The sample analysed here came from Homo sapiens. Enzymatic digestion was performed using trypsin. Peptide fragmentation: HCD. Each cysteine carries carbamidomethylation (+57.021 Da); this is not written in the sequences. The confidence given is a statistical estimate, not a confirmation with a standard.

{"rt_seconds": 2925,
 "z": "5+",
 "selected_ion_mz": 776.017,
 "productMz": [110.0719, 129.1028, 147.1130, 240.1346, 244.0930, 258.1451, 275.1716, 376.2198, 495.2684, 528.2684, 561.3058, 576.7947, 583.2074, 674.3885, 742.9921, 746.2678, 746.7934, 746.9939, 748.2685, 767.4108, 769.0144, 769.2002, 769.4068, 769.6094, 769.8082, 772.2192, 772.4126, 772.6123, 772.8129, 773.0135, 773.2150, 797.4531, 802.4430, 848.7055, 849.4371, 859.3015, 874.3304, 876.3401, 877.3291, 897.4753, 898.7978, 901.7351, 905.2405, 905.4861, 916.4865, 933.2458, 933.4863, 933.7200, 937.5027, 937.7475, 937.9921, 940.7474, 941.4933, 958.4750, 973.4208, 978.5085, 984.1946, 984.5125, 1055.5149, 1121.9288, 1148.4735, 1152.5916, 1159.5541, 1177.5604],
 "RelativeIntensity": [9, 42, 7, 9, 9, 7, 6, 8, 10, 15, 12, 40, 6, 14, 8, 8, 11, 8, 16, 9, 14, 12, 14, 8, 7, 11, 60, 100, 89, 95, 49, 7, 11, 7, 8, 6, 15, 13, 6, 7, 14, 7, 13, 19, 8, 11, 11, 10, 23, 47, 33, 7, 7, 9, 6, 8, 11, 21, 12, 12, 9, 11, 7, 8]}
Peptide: KENIAQLKEKLQMEREHLLREQIMMLEHTQK at M+1
Est. probability: 0.60
Precursor neutral mass: 3875.049 Da (M+1 peak)
Annotation: {"Imm-H": 110.0719, "y1-H2O": 129.1028, "y1": 147.1130, "b2-H2O": 240.1346, "b2": 258.1451, "y2": 275.1716, "y3": 376.2198, "y4-H2O": 495.2684, "parent-H2O^5": 772.2192, "parent-NH3^5": 772.4126, "parent-NH3^5 isotope": 772.6123, "parent-NH3^5 2nd isotope": 772.8129, "parent-NH3^5 3rd isotope": 773.0135, "b7": 797.4531, "y18-NH3++": 1152.5916}